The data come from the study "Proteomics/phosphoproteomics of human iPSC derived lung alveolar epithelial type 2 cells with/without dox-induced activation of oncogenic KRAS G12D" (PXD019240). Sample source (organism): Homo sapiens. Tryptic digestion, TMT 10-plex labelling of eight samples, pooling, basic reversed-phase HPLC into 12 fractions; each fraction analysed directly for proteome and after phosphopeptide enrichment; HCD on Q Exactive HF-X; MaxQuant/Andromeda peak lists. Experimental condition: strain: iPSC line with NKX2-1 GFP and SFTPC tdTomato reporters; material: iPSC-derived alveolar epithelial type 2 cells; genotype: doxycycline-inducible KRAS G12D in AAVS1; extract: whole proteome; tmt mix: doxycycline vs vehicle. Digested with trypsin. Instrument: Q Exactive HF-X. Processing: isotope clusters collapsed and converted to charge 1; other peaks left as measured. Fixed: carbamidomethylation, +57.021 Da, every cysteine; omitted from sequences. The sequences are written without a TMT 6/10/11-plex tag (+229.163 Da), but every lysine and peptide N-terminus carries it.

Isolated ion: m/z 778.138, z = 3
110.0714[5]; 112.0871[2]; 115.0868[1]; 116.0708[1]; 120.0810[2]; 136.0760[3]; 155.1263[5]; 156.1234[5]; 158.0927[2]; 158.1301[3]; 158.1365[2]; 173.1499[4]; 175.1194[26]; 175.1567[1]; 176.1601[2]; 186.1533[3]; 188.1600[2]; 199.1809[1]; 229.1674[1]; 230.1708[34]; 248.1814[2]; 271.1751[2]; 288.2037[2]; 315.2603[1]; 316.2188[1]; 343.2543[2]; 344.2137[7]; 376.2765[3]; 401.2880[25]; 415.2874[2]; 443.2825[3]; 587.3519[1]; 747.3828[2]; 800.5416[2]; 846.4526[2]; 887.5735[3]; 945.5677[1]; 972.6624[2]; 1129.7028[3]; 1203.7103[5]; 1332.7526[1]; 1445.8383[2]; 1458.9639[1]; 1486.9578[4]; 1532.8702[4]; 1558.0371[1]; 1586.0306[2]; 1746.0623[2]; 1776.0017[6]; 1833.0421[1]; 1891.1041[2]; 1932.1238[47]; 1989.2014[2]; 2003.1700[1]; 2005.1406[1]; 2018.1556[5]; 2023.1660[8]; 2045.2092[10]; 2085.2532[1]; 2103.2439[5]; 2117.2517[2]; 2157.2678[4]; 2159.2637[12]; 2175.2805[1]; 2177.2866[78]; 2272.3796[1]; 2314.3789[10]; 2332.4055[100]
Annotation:
y1 +R	175.1194
y2 +I	288.2037
y3 +L	401.2880
y5 +AD	587.3519
y6 +C	747.3828
y7 +V	846.4526
y8 +K	1203.7103
y9 +E	1332.7526
y10 +L	1445.8383
y11 +S	1532.8702
y12^2 +K	945.5677
y13 +V	1989.2014
b1 +N	344.2137
b2 +V	443.2825
b3 +K	800.5416
b4 +S	887.5735
b6 +LE	1129.7028
b7 +K	1486.9578
b8 +V	1586.0306
b9 +C	1746.0623
b11 +AD	1932.1238
b12 +L	2045.2092
y1-17	158.0927
y2-17	271.1751
a1	316.2188
a2	415.2874
a7	1458.9639
a8	1558.0371
precursor	2332.4055
Imm-R-17	112.0871
cleaved tag	230.1708
Sequence: NVKSLEKVCADLIR
P(correct): 0.99
Modifications: only the fixed ones; Molecular formula: C94[13C]12H185N24[15N]3O28S; Share of listed intensity explained: 62%; Neutral mass: 2331.392 Da